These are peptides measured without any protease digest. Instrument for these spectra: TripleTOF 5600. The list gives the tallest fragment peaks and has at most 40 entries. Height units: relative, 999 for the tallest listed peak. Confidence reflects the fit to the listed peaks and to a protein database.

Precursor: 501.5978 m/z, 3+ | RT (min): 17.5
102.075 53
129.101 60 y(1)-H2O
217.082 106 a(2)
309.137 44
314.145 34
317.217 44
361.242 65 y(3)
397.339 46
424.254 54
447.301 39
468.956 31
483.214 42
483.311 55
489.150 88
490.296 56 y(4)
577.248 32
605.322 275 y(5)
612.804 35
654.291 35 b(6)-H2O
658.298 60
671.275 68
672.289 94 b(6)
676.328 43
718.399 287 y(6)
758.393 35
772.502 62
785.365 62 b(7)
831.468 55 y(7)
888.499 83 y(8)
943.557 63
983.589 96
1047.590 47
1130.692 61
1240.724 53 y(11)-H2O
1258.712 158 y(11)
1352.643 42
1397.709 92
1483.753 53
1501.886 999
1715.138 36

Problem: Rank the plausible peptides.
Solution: DEQNKGLIDEITK
How sure: very strong
Runners-up: none found

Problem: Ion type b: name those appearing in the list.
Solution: b6 and b7.